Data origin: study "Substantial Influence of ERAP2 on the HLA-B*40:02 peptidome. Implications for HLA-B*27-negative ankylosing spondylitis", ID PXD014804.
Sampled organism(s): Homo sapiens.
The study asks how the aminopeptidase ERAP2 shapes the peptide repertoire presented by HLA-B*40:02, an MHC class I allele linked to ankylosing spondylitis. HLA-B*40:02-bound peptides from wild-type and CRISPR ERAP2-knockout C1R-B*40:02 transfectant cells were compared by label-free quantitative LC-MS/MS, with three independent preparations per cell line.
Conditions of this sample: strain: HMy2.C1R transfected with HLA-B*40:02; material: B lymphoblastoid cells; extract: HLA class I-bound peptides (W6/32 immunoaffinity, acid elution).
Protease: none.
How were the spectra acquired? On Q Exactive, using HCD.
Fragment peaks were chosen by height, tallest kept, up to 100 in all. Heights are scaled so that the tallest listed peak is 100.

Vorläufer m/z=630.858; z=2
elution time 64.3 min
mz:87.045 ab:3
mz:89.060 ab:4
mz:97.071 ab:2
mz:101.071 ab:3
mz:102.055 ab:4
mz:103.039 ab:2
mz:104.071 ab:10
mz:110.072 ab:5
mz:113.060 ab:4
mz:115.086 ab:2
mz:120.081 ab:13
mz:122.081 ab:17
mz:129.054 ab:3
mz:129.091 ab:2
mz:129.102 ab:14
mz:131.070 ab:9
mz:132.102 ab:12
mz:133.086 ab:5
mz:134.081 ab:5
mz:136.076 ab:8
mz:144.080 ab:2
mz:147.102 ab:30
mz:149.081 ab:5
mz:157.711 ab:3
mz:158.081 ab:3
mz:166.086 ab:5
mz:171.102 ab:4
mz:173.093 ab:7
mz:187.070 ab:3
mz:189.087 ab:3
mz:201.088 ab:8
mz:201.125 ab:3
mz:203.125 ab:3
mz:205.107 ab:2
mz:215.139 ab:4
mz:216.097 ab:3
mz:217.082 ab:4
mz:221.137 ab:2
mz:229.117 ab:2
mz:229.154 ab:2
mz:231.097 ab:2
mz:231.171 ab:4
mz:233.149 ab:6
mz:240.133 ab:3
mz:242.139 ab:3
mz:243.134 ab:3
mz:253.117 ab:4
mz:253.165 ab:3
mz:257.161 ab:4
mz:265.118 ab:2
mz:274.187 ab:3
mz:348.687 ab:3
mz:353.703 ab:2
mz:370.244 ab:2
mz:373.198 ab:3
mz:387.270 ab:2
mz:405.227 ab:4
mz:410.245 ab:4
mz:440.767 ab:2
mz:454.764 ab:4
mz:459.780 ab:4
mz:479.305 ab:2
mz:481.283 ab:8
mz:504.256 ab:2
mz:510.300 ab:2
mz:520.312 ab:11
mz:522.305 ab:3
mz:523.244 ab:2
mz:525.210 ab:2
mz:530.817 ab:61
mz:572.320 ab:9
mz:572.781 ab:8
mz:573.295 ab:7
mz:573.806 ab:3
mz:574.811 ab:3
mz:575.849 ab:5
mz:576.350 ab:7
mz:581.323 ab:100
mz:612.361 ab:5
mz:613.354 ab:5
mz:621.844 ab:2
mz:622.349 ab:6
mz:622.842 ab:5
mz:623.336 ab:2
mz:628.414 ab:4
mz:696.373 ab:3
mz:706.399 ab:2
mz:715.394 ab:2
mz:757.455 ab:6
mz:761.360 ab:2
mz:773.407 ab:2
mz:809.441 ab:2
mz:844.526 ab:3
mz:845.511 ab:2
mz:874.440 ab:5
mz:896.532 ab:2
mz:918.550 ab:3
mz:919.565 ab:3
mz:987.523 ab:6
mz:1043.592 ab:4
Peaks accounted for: 274.187 y2 +RV | 387.270 y3 +L | 628.414 y5 +QI | 757.455 y6 +E | 530.817 y8^2 +FR | 201.088 b2 +AE | 504.256 b4 +FR | 761.360 b6 +EQ | 874.440 b7 +I | 987.523 b8 +L | 572.320 b9^2 +R | 257.161 y2-NH3 | 370.244 y3-NH3 | 896.532 y7-NH3 | 1043.592 y8-NH3 | 522.305 y8-NH3^2 | 173.093 a2 | 621.844 precursor-H2O^2 | 622.349 precursor-NH3^2 | 101.071 imm Q | 102.055 imm E | 120.081 imm F
Call: AEFREQILRV (confident, 99%)
Mods: none
Calculated mass: 1259.6986 Da
Share of listed intensity explained: 26%
Bonds covered: 7 of 9
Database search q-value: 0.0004
Taxon: Homo sapiens
Neutral mass: 1259.701 Da